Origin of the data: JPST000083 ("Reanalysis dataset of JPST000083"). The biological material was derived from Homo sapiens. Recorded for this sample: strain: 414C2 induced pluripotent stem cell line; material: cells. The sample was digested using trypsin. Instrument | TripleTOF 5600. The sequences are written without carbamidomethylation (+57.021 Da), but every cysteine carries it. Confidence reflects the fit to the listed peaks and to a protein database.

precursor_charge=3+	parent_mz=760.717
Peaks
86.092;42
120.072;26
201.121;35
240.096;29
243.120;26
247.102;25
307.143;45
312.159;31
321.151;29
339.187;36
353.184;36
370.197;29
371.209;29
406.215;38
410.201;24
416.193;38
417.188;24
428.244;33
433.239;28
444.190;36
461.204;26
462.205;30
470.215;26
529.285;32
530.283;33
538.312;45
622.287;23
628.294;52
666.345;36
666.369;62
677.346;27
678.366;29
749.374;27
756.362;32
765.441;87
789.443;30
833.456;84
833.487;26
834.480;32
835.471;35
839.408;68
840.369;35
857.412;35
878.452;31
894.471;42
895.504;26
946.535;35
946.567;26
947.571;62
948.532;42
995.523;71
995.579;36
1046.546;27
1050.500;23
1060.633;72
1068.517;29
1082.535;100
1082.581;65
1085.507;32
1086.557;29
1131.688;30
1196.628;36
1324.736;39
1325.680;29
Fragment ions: 666.345 is y5, 894.471 is y7 +EV, 995.523 is y8 +T, 1082.535 is y9 +S, 628.294 is b5, 756.362 is b6 +Q, 857.412 is b7 +T, 1085.507 is b9 +VE, 321.151 is y2-NH3, 240.096 is b2-NH3, 353.184 is b3-NH3, 840.369 is b7-NH3
Peptide matches:
1. QQLEEQTVELSTEVQSLYR, probability 90%
Backbone bonds with an ion: 8 of 18
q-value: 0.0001
Source protein: DNA repair protein RAD50 (RAD50, Q92878)
Protein positions: 885-903
Protein's organism: Homo sapiens
Measured neutral mass: 2279.129 Da
Residues the ladder does not order: Q1-E5, V8-E9, E13-V14, Q15-R19